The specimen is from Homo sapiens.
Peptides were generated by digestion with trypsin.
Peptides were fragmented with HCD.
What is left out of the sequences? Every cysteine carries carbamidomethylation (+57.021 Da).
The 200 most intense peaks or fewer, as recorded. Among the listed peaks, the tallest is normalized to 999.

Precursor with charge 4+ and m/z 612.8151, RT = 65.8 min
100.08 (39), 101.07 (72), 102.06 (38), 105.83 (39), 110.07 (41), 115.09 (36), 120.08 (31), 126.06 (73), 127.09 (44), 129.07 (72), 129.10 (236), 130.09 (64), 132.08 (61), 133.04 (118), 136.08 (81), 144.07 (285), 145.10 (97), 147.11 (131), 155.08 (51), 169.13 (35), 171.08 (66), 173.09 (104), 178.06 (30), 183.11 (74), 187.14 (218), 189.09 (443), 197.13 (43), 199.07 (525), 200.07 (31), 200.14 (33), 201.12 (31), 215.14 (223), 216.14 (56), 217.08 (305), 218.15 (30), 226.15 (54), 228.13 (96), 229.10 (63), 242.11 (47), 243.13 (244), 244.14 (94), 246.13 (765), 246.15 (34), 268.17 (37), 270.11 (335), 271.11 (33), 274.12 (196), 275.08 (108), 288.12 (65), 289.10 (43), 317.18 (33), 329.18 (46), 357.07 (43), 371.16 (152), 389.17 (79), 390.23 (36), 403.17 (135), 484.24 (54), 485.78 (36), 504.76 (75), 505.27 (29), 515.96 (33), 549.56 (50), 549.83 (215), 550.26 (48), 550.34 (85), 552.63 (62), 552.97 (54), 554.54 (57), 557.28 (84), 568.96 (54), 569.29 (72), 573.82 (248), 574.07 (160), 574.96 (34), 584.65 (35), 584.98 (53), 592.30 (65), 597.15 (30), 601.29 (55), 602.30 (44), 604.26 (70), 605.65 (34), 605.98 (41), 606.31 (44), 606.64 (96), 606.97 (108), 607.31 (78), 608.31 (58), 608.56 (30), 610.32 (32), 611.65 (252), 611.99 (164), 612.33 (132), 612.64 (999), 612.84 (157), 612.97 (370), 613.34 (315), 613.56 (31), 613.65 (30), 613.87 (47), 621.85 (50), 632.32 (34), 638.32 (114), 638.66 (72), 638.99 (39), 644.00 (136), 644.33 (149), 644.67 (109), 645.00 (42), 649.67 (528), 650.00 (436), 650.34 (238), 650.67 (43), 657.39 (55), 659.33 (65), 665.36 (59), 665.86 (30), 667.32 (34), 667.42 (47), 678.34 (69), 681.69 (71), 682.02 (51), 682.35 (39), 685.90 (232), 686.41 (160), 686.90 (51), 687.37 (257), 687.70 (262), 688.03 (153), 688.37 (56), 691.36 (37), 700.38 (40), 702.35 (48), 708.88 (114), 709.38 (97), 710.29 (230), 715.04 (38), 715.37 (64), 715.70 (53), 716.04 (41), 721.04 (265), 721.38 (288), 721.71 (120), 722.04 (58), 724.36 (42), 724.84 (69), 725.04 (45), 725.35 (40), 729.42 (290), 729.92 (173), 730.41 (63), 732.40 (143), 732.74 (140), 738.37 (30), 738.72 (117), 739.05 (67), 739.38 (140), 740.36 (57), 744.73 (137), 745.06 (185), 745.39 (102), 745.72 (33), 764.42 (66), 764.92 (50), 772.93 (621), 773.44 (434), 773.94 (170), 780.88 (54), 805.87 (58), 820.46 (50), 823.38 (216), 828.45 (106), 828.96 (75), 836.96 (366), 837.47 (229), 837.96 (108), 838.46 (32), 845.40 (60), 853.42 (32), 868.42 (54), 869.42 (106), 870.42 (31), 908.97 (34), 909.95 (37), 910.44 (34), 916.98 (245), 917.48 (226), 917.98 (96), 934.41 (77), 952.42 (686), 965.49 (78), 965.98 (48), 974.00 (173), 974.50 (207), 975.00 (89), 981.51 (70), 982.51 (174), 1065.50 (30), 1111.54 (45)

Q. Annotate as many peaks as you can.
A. 147.11 (y1 +K); 549.83 (y9++); 657.39 (y11++ +SK); 685.90 (y12++ +G); 729.42 (y13++ +S); 772.93 (y14++ +S); 836.96 (y15++ +Q); 916.98 (y16++ +C); 974.00 (y17++ +N); 649.67 (y17+++); 687.37 (y18+++ +L); 721.04 (y19+++ +T); 744.73 (y20+++ +A); 217.08 (b2 +DT); 288.12 (b3 +A); 389.17 (b4 +T); 129.10 (y1-H2O); 130.09 (y1-NH3); 764.42 (y14-NH3++); 828.45 (y15-NH3++); 965.49 (y17-NH3++); 199.07 (b2-H2O); 270.11 (b3-H2O); 371.16 (b4-H2O); 484.24 (b5-H2O); 189.09 (a2); 608.56 (precursor-NH3++++); 145.10 (int. TA-CO); 155.08 (int. TA-H2O); 173.09 (int. TA); 187.14 (int. TL-CO); 197.13 (int. TL-H2O); 200.14 (int. LN-CO); 215.14 (int. TL); 226.15 (int. KP); 228.13 (int. LN); 275.08 (int. NC); 289.10 (int. CQ); 329.18 (int. TLN); 101.07 (imm. Q); 133.04 (imm. C(cam)); 200.07 (b2-H2O isotope); 216.14 (int. TL isotope); 271.11 (b3-H2O isotope); 550.34 (y9++ isotope); 650.00 (y17+++ isotope); 650.34 (y17+++ 2nd isotope); 650.67 (y17+++ 3rd isotope); 686.41 (y12++ isotope); 687.70 (y18+++ isotope); 688.03 (y18+++ 2nd isotope); 688.37 (y18+++ 3rd isotope); 721.38 (y19+++ isotope); 721.71 (y19+++ 2nd isotope); 722.04 (y19+++ 3rd isotope); 729.92 (y13++ isotope); 745.06 (y20+++ isotope); 745.39 (y20+++ 2nd isotope); 764.92 (y14-NH3++ isotope); 773.44 (y14++ isotope); 773.94 (y14++ 2nd isotope); 828.96 (y15-NH3++ isotope); 837.47 (y15++ isotope); 837.96 (y15++ 2nd isotope); 917.48 (y16++ isotope); 917.98 (y16++ 2nd isotope); 974.50 (y17++ isotope); 975.00 (y17++ 2nd isotope)

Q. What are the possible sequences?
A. DTATLNCQSSGSKPAARLTWRK
Conf.: 99%
Close rivals: nothing close